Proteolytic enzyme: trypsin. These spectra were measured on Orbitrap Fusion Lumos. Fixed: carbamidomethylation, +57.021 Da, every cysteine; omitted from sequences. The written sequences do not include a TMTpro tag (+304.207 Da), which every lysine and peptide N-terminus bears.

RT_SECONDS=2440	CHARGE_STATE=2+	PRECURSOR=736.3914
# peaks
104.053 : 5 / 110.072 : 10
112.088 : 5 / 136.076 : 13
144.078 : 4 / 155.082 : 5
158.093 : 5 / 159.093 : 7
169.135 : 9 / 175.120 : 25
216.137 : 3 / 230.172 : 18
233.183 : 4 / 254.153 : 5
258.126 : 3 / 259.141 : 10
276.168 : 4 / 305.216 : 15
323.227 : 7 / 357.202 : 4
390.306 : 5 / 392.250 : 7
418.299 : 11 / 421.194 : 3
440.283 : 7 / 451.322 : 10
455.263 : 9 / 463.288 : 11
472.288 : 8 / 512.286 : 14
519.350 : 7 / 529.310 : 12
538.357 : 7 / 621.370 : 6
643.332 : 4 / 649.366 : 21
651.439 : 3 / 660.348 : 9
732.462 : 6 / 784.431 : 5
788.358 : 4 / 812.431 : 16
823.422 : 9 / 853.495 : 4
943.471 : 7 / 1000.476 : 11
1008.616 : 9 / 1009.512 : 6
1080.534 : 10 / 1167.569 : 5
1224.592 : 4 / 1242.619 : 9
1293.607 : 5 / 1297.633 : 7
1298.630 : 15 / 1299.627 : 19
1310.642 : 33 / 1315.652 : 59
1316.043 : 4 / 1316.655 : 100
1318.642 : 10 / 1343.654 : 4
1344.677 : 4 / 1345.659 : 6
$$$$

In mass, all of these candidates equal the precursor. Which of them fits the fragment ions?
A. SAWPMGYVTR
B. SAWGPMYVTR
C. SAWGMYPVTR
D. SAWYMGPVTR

Answer D: SAWYMGPVTR. Match counts for b and y ions: 9 for A, 9 for B, 11 for C and 15 for D.

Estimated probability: 99%
Annotated peaks: 104.05: imm M, 112.09: imm R-NH3, 136.08: imm Y, 158.09: y1-NH3, 159.09: imm W, 175.12: y1, 254.15: internal-GPV, 259.14: y2-NH3, 276.17: y2, 305.22: tag ion, 392.25: b1, 455.26: y4-NH3, 463.29: b2, 472.29: y4, 512.29: y5-NH3, 529.31: y5, 621.37: a3, 643.33: y6-NH3, 649.37: b3, 660.35: y6, 784.43: a4, 812.43: b4, 823.42: y7, 943.47: b5, 1000.48: b6, 1009.51: y8, 1080.53: y9, 1297.63: b9